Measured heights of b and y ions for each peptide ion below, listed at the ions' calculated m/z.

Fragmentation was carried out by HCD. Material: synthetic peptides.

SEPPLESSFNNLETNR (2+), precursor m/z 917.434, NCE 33
[175.119, 1.000] y_1,
[217.082, 0.187] b_2,
[390.210, 0.231] y_3,
[519.252, 0.211] y_4,
[524.271, 0.228] b_5,
[632.336, 0.217] y_5,
[809.397, 0.805] y_14²⁺,
[1181.555, 0.531] y_10,
[1310.597, 0.361] y_11

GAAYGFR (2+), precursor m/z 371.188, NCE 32
[129.066, 0.958] b_2,
[175.119, 0.266] y_1,
[200.103, 0.249] b_3,
[271.640, 0.065] y_4²⁺,
[307.158, 0.035] y_5²⁺,
[322.187, 0.068] y_2,
[342.677, 0.008] y_6²⁺,
[379.209, 0.889] y_3,
[420.188, 0.002] b_5,
[542.272, 0.960] y_4,
[567.256, 0.004] b_6,
[613.309, 1.000] y_5,
[684.346, 0.005] y_6

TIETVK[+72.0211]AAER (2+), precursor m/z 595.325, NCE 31
[175.119, 0.300] y_1,
[215.139, 0.449] b_2,
[304.162, 0.030] y_2,
[323.680, 0.026] y_5²⁺,
[344.182, 0.145] b_3,
[373.214, 0.033] y_6²⁺,
[375.199, 0.065] y_3,
[445.229, 0.041] b_4,
[446.236, 0.278] y_4,
[508.269, 0.005] b_9²⁺,
[544.801, 0.006] y_9²⁺,
[646.352, 0.356] y_5,
[745.420, 0.212] y_6,
[846.468, 0.447] y_7,
[975.511, 1.000] y_8,
[1088.595, 0.002] y_9

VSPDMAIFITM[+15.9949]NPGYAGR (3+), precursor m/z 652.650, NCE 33
[175.119, 0.162] y_1,
[187.108, 0.124] b_2,
[232.140, 0.079] y_2,
[303.178, 0.097] y_3,
[310.661, 0.265] y_6²⁺,
[466.241, 0.107] y_4,
[491.724, 0.017] y_9²⁺,
[523.262, 0.245] y_5,
[601.265, 0.037] b_6,
[620.315, 1.000] y_6,
[714.349, 0.054] b_7,
[734.358, 0.420] y_7,
[861.417, 0.025] b_8,
[881.393, 0.090] y_8,
[982.441, 0.138] y_9,
[1095.525, 0.044] y_10,
[1242.594, 0.044] y_11

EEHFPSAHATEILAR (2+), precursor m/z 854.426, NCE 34
[175.119, 1.000] y_1,
[396.151, 0.494] b_3,
[472.324, 0.052] y_4,
[543.220, 0.119] b_4,
[656.854, 0.094] y_12²⁺,
[773.452, 0.043] y_7,
[910.510, 0.071] y_8,
[1068.580, 0.095] y_10,
[1165.632, 0.756] y_11,
[1312.701, 0.129] y_12

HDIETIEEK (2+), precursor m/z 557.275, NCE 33
[147.113, 1.000] y_1,
[253.093, 0.324] b_2,
[276.155, 0.952] y_2,
[366.177, 0.217] b_3,
[405.198, 0.225] y_3,
[495.220, 0.451] b_4,
[518.282, 0.597] y_4,
[596.267, 0.542] b_5,
[709.352, 0.043] b_6,
[838.394, 0.024] b_7

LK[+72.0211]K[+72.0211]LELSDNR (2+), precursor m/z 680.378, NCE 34
[175.119, 0.196] y_1,
[289.162, 0.386] y_2,
[314.207, 0.358] b_2,
[404.189, 0.035] y_3,
[491.221, 0.152] y_4,
[514.324, 0.264] b_3,
[523.777, 0.008] y_8²⁺,
[593.322, 0.027] b_9²⁺,
[604.305, 0.257] y_5,
[623.836, 0.061] y_9²⁺,
[627.408, 0.018] b_4,
[733.348, 0.407] y_6,
[756.450, 0.034] b_5,
[846.432, 0.724] y_7,
[1046.548, 1.000] y_8,
[1246.664, 0.044] y_9

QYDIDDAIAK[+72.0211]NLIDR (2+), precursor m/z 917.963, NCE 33
[175.119, 0.217] y_1,
[290.146, 0.137] y_2,
[403.230, 0.117] y_3,
[516.314, 0.082] y_4,
[630.357, 0.271] y_5,
[830.473, 0.305] y_6,
[901.510, 1.000] y_7,
[1014.594, 0.448] y_8,
[1085.631, 0.173] y_9,
[1200.658, 0.219] y_10,
[1315.685, 0.379] y_11

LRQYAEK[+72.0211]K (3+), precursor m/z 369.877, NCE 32
[135.600, 0.003] b_2²⁺,
[147.113, 0.378] y_1,
[174.118, 0.008] y_2²⁺,
[199.629, 0.135] b_3²⁺,
[238.639, 0.019] y_3²⁺,
[270.192, 0.405] b_2,
[274.158, 0.047] y_4²⁺,
[281.161, 0.111] b_4²⁺,
[316.679, 0.031] b_5²⁺,
[347.229, 0.969] y_2,
[355.690, 0.036] y_5²⁺,
[398.251, 1.000] b_3,
[419.719, 0.015] y_6²⁺,
[476.271, 0.854] y_3,
[481.259, 0.024] b_7²⁺,
[497.769, 0.399] y_7²⁺,
[547.309, 0.684] y_4,
[561.314, 0.768] b_4,
[632.352, 0.100] b_5,
[710.372, 0.060] y_5,
[761.394, 0.020] b_6,
[838.430, 0.003] y_6

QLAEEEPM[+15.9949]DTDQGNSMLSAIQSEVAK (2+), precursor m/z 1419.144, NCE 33
[313.187, 0.614] b_3,
[533.293, 1.000] y_5,
[661.352, 0.602] y_6,
[845.473, 0.453] y_8,
[932.505, 0.451] y_9

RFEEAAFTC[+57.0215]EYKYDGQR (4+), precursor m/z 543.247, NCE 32
[175.119, 0.571] y_1,
[256.133, 0.036] y_6³⁺,
[303.178, 0.079] y_2,
[304.177, 0.245] b_2,
[317.153, 0.075] b_5²⁺,
[352.672, 0.067] b_6²⁺,
[360.199, 0.607] y_3,
[383.696, 0.039] y_6²⁺,
[406.845, 0.077] y_9³⁺,
[426.206, 0.040] b_7²⁺,
[433.219, 0.157] b_3,
[475.226, 0.234] y_4,
[476.730, 0.035] b_8²⁺,
[489.550, 0.021] y_11³⁺,
[529.749, 0.093] y_8²⁺,
[562.262, 0.988] b_4,
[609.764, 0.676] y_9²⁺,
[621.266, 0.037] b_10²⁺,
[633.299, 1.000] b_5,
[638.289, 0.424] y_5,
[660.288, 0.976] y_10²⁺,
[704.336, 0.847] b_6,
[733.822, 0.684] y_11²⁺,
[766.384, 0.168] y_6,
[769.341, 0.282] y_12²⁺,
[804.859, 0.060] y_13²⁺,
[851.405, 0.114] b_7,
[905.891, 0.031] b_14²⁺,
[929.448, 0.214] y_7,
[934.401, 0.005] b_15²⁺,
[952.452, 0.021] b_8,
[1058.490, 0.169] y_8,
[1218.521, 0.086] y_9,
[1241.526, 0.004] b_10

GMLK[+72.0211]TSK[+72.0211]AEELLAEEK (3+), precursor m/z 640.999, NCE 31
[147.113, 1.000] y_1,
[189.069, 0.243] b_2,
[276.155, 0.607] y_2,
[302.153, 0.647] b_3,
[351.705, 0.087] y_6²⁺,
[405.198, 0.604] y_3,
[476.235, 0.767] y_4,
[481.255, 0.313] b_8²⁺,
[502.269, 0.155] b_4,
[516.266, 0.175] y_9²⁺,
[589.319, 0.713] y_5,
[603.317, 0.109] b_5,
[690.349, 0.119] b_6,
[702.403, 0.612] y_6,
[710.364, 0.018] y_12²⁺,
[831.446, 0.719] y_7,
[866.964, 0.045] y_14²⁺,
[960.488, 0.240] y_8,
[961.502, 0.237] b_8,
[1031.526, 0.229] y_9,
[1318.674, 0.036] y_11,
[1419.721, 0.021] y_12

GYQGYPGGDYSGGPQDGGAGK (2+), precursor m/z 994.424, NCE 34
[147.113, 0.041] y_1,
[204.134, 0.086] y_2,
[221.092, 0.186] b_2,
[275.171, 0.059] y_3,
[332.193, 0.037] y_4,
[349.151, 0.214] b_3,
[389.214, 0.224] y_5,
[406.172, 0.365] b_4,
[504.241, 0.092] y_6,
[569.235, 0.047] b_5,
[710.310, 0.242] y_16²⁺,
[729.353, 0.274] y_8,
[786.374, 0.194] y_9,
[843.396, 0.262] y_10,
[930.428, 0.188] y_11,
[1093.491, 0.213] y_12,
[1208.518, 0.043] y_13,
[1265.539, 0.082] y_14,
[1322.561, 0.122] y_15,
[1419.614, 1.000] y_16,
[1639.698, 0.042] y_18